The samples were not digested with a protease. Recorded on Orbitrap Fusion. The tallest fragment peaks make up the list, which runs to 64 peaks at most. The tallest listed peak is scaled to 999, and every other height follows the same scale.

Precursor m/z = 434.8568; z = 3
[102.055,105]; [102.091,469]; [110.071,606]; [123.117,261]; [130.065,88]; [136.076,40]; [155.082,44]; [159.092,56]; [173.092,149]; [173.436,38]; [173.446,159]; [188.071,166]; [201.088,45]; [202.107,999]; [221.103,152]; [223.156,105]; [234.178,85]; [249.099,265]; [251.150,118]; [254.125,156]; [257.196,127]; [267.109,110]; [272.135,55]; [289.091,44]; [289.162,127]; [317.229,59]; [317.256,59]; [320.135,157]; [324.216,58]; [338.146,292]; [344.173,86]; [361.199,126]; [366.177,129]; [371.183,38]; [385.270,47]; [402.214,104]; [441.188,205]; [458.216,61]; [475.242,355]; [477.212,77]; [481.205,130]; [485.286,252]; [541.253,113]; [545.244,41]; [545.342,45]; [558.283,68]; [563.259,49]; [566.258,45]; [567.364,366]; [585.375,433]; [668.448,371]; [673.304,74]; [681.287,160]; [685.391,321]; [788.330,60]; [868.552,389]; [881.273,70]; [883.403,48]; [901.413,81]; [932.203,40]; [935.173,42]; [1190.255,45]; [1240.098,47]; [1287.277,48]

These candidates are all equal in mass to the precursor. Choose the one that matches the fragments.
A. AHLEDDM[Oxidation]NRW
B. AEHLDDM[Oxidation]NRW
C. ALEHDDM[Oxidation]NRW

Option B: AEHLDDM[Oxidation]NRW.

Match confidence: 0.99
Peaks accounted for: 102.055 imm. E; 110.071 imm. H; 159.092 imm. W; 173.092 a2; 201.088 b2; 320.135 b3-H2O; 338.146 b3; 344.173 y2-NH3; 361.199 y2; 366.177 internal HLD; 458.216 y3-NH3; 475.242 y3; 481.205 internal HLDD; 558.283 y4-CH4SO; 566.258 b5; 673.304 y5-CH4SO; 681.287 b6; 788.330 y6-CH4SO; 901.413 y7-CH4SO